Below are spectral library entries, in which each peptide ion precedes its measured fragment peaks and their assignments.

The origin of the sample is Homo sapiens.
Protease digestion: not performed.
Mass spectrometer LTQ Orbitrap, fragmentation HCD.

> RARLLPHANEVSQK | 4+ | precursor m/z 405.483
110.071	448	H immonium
120.080	181	?
129.102	999	y1-H2O
130.085	181	y1-NH3
136.075	102	?
147.112	197	y1
149.022	143	?
201.122	102	?
216.096	106	internal SQ
223.062	135	?
227.038	86	?
240.095	110	?
240.133	122	?
257.076	89	?
258.143	104	y2-NH3
272.847	656	?
282.179	402	b7³⁺
290.895	350	?
296.525	84	?
297.099	113	?
298.100	260	?
300.060	119	?
301.058	86	?
305.708	140	b5²⁺
305.858	89	b8³⁺
308.905	139	?
310.898	106	?
332.806	207	?
334.539	135	?
343.871	356	b9³⁺
354.235	624	b6²⁺
362.201	327	y3
364.279	102	?
370.902	154	?
376.830	114	?
377.554	280	?
386.886	637	b10³⁺
386.912	117	?
387.763	233	?
401.228	139	parent-NH3⁴⁺
401.476	101	parent-NH3⁴⁺ isotope
408.767	397	?
414.251	111	b7-NH3²⁺
422.765	666	b7²⁺
422.989	349	?
423.797	131	?
425.243	91	?
437.240	100	?
444.286	99	?
458.283	104	b8²⁺
458.784	111	b8²⁺ isotope
461.269	105	y4
506.793	86	b9-NH3²⁺
515.305	247	b9²⁺
565.828	228	?
571.311	137	b10-NH3²⁺
579.825	787	b10²⁺
590.310	149	y5
615.864	118	?
629.860	157	?
663.867	126	b12-H2O²⁺
664.369	173	b12-H2O²⁺ isotope
704.353	121	y6
705.369	122	?
Confidence: high

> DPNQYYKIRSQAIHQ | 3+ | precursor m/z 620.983
110.071	330	H immonium
129.102	86	?
130.049	202	y1-NH3
136.075	88	Y immonium
147.076	451	y1
185.091	174	a2
190.050	61	?
212.102	141	internal PN
213.086	109	b2
284.134	311	y2
310.101	88	b3-NH3
340.160	77	internal PNQ
344.156	96	?
436.245	66	?
438.161	52	b4-NH3
454.256	159	?
455.187	95	b4
476.768	92	y8²⁺
505.925	50	?
506.602	77	?
539.954	62	?
540.815	99	y9²⁺
550.288	82	y13³⁺
572.624	52	?
576.963	276	?
582.638	999	y14³⁺
584.883	54	?
589.672	51	?
603.306	146	?
603.960	62	?
606.841	72	?
609.305	60	?
611.297	60	?
614.976	95	parent-H2O³⁺
615.304	231	parent-NH3³⁺
630.844	62	?
664.134	52	?
675.348	68	?
684.349	52	?
695.366	88	y11-NH3²⁺
703.877	497	y11²⁺
731.894	106	?
732.864	128	b12²⁺
737.892	52	?
750.885	63	?
751.895	86	?
759.391	179	y12-NH3²⁺
767.905	261	y12²⁺
780.890	85	b13-NH3²⁺
786.417	59	?
789.405	144	b13²⁺
800.418	106	?
800.923	159	?
807.906	57	?
816.414	94	y13-NH3²⁺
824.929	319	y13²⁺
830.415	53	?
844.430	57	?
849.922	64	?
857.933	101	b14²⁺
961.290	50	?
961.557	51	?
1123.630	94	?
1365.720	56	?
Confidence: high

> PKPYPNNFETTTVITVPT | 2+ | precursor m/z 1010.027
129.102	125	?
136.075	61	Y immonium
190.050	422	?
197.128	71	internal VP
212.032	106	?
217.117	999	y2
226.154	270	b2
296.195	128	?
316.185	84	y3
473.211	78	internal PNNF
486.269	113	b4
529.358	102	?
585.778	67	b10-H2O²⁺
645.312	61	b11²⁺
651.363	227	?
669.309	88	?
677.822	185	?
686.828	382	b12-H2O²⁺
695.833	186	b12²⁺
714.348	118	?
722.367	62	?
727.852	143	?
731.371	65	?
736.362	149	b13-H2O²⁺
736.862	192	b13-H2O²⁺ isotope
737.353	78	b13-H2O²⁺ 2nd isotope
745.365	178	b13²⁺
750.832	66	?
769.369	70	?
778.380	92	?
805.880	60	?
834.920	85	?
843.429	456	b15-H2O²⁺
848.616	70	?
854.608	65	?
857.422	65	?
861.134	69	?
861.629	86	?
872.290	67	?
872.385	73	?
880.587	64	?
1087.516	154	b9
1099.468	61	?
1100.478	94	?
1103.510	82	?
1110.480	66	?
1119.153	115	?
1119.818	77	?
1122.464	64	?
1125.495	128	?
1135.828	74	?
1162.954	64	?
1261.326	62	?
1372.655	85	b12-H2O
1373.634	76	b12-NH3
1390.660	122	b12
1489.718	163	b13
1540.562	65	?
1602.803	85	b14
1603.798	96	b14 isotope
1678.110	62	?
1685.837	85	b15-H2O
1703.835	89	?
1802.915	122	b16
Confidence: high